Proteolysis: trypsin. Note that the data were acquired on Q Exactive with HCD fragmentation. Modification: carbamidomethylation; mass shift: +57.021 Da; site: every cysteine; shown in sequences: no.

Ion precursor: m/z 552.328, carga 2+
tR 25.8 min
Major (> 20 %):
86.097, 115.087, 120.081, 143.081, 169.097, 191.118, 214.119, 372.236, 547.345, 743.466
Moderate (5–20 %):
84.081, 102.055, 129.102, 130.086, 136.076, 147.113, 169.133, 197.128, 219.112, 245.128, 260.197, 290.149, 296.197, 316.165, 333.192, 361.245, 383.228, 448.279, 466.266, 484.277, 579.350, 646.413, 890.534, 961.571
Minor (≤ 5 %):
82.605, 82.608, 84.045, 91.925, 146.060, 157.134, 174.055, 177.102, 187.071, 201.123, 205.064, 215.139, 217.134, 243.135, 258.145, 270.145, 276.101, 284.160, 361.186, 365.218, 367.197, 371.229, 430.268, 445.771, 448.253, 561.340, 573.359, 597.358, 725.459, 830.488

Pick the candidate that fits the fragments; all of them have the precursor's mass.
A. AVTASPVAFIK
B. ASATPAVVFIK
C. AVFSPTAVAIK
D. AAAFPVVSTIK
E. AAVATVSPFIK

Option D, AAAFPVVSTIK. In terms of matched b and y ions, the counts are 2 for A, 2 for B, 2 for C, 14 for D and 4 for E.

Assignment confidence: near certain, 99%
Labelled peaks:
Imm-K-NH3	84.081
Imm-L/I	86.097
a2+	115.087
Imm-F	120.081
y1-H2O+	129.102
y1-NH3+	130.086
b2+	143.081
y1+	147.113
internal PV-CO	169.133
internal AF-CO	191.118
internal PV	197.128
b3+	214.119
internal TI	215.139
internal FP-CO	217.134
internal AF	219.112
internal FP	245.128
y2+	260.197
internal AAF	290.149
internal PVV	296.197
internal AFP	316.165
a4+	333.192
b4+	361.186
y3+	361.245
y7++	372.236
internal PVVS	383.228
y4-H2O+	430.268
y8++	445.771
y4+	448.279
internal PVVST	484.277
y5+	547.345
internal PVVSTI	597.358
y6+	646.413
y7-H2O+	725.459
y7+	743.466
y8+	890.534
y9+	961.571